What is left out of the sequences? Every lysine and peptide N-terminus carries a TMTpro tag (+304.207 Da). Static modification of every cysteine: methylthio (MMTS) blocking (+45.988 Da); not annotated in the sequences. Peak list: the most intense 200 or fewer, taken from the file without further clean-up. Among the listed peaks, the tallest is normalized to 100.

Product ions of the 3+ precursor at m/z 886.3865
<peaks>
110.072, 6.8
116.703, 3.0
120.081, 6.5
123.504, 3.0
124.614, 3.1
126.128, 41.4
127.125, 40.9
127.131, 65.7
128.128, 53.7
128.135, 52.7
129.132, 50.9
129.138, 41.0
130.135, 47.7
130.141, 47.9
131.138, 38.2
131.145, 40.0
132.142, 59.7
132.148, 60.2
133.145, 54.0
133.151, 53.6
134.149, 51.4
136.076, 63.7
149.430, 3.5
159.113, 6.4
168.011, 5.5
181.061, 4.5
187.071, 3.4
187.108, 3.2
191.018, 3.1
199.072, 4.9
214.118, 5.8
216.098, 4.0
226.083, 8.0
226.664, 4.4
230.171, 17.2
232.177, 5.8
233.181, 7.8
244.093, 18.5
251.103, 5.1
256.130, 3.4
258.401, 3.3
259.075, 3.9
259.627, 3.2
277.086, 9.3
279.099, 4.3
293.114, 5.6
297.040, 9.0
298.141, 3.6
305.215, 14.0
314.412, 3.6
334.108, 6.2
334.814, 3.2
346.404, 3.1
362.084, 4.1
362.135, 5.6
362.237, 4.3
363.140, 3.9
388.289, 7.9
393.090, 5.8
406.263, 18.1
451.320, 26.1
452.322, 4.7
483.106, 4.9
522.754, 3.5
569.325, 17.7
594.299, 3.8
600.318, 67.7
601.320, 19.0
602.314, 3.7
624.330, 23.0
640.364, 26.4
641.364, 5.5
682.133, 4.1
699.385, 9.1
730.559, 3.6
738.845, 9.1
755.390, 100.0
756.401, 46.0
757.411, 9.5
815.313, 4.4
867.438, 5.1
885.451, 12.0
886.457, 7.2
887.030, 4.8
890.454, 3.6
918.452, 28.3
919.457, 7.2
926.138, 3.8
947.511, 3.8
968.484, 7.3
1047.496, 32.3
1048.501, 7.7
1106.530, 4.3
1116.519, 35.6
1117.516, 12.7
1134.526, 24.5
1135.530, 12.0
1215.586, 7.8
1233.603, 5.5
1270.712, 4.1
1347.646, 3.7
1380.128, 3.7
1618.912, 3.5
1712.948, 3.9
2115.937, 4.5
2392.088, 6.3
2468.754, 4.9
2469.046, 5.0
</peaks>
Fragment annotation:
| m/z | ion |
|---|---|
| 126.128 | reporter ion |
| 127.125 | reporter ion |
| 127.131 | reporter ion |
| 128.128 | reporter ion |
| 128.135 | reporter ion |
| 129.132 | reporter ion |
| 129.138 | reporter ion |
| 130.135 | reporter ion |
| 130.141 | reporter ion |
| 131.138 | reporter ion |
| 131.145 | reporter ion |
| 132.142 | reporter ion |
| 132.148 | reporter ion |
| 133.145 | reporter ion |
| 133.151 | reporter ion |
| 134.149 | reporter ion |
| 136.076 | Imm-Y |
| 159.113 | internal SV-CO |
| 187.071 | internal AD |
| 187.108 | internal SV |
| 214.118 | internal VN |
| 216.098 | internal NE-CO |
| 226.083 | internal NE-H2O |
| 244.093 | internal NE |
| 251.103 | internal DY-CO |
| 259.075 | internal M(+15.99)E-H2O |
| 277.086 | internal M(+15.99)E |
| 279.099 | internal DY |
| 293.114 | internal YE |
| 297.040 | internal CM(+15.99) |
| 305.215 | whole tag |
| 334.108 | internal M(+15.99)EG |
| 393.090 | internal NEC |
| 406.263 | b1+ |
| 451.320 | y1+ |
| 452.322 | y1+ M+1 |
| 483.106 | internal CM(+15.99)EG |
| 569.325 | b2+ |
| 600.318 | y2+ |
| 601.320 | y2+ M+1 |
| 640.364 | b3+ |
| 641.364 | b3+ M+1 |
| 699.385 | y3+ |
| 755.390 | b4+ |
| 867.438 | y5-H2O+ |
| 890.454 | a5+ |
| 918.452 | b5+ |
| 919.457 | b5+ M+1 |
| 968.484 | y6-CH4SO+ |
| 1047.496 | b6+ |
| 1048.501 | b6+ M+1 |
| 1106.530 | a7+ |
| 1116.519 | b7-H2O+ |
| 1117.516 | b7-H2O+ M+1 |
| 1134.526 | b7+ |
| 1135.530 | b7+ M+1 |
| 1215.586 | b8-H2O+ |
| 1233.603 | b8+ |
| 1347.646 | b9+ |
Assignment: TYADYESVNECM(+15.99)EGVCK
P(correct): 0.99
Mods: oxidation on M12 | Share of listed intensity explained: 83% | Bonds covered: 12 of 16 | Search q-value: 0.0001 | Source protein: Enhancer of rudimentary homolog (ERH, P84090) | Residues: 18-34

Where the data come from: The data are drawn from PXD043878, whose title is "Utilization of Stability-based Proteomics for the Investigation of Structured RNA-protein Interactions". The sample under study is from Homo sapiens. Proteolytic enzyme: trypsin. Note that the data were acquired on Orbitrap Exploris 480 with HCD fragmentation.